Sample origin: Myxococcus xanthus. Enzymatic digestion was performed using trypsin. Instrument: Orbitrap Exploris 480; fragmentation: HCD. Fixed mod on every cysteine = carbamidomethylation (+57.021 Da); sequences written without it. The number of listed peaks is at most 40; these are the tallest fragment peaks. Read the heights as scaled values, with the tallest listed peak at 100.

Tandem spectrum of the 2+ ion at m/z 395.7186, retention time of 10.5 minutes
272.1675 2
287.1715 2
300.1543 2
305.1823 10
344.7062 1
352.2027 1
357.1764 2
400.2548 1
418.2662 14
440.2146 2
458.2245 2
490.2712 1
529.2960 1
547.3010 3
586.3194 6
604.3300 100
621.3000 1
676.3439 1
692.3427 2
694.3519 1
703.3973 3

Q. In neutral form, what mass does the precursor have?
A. Evaluating 2 × (m/z − 1.00728) gives 789.423 Da.

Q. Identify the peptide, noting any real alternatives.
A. SVGELGTK (confidence 99%)

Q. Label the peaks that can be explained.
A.
* 287.1715 = y(3)-18
* 300.1543 = int GEL
* 305.1823 = y(3)
* 352.2027 = y(7)^2+
* 357.1764 = int GELG
* 400.2548 = y(4)-18
* 418.2662 = y(4)
* 529.2960 = y(5)-18
* 586.3194 = y(6)-18
* 604.3300 = y(6)
* 703.3973 = y(7)